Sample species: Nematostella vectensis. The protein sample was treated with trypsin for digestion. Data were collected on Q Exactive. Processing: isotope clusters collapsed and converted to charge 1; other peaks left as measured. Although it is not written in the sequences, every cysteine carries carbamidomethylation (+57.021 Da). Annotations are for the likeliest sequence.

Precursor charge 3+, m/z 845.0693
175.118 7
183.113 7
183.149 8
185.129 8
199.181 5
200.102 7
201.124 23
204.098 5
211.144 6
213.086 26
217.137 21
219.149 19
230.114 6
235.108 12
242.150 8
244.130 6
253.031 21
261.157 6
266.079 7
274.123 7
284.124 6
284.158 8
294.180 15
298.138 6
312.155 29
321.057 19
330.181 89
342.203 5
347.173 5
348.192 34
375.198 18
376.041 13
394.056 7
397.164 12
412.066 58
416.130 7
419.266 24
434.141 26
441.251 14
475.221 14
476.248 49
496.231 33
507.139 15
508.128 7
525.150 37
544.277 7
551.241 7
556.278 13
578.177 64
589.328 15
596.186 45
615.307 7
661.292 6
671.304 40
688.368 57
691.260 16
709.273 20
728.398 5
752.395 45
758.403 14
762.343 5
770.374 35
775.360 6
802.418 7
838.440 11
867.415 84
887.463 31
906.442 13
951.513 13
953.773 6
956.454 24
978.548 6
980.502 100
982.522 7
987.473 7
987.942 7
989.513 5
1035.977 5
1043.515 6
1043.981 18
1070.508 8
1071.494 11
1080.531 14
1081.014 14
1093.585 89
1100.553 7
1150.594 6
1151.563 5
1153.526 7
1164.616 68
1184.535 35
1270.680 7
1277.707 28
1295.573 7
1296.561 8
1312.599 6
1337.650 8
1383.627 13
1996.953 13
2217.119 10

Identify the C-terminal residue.
The residue is lysine (K).

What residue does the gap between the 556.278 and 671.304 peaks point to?
Gap 115.026: aspartate (D), residue mass 115.027.

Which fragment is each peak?
y2 +FK 294.18, y3 +F 441.25, y4 +D 556.28, y5 +D 671.30, y6 +V 770.37, y7 +W 956.45, y9 +NN 1184.54, y10 +Q 1312.60, y11 +A 1383.63, y17^2 1043.98, b2 +IS 201.12, b3 +F 348.19, b7 758.40, y10-NH3 1295.57, b2-H2O 183.11, b3-H2O 330.18, int VPD 312.16, int PDVY 475.22

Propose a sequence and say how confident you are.
ISFVPDVYTQAQNNWVDDFFK (95%)

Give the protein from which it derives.
E3 UFM1-protein ligase 1 homolog (v1g184952, A7S2N8), residues 243 to 263.

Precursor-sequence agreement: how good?
m/z (calc) = 845.0727; error = -4.0 ppm.

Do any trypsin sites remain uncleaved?
There are none.

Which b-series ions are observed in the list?
b2, b3 and b7.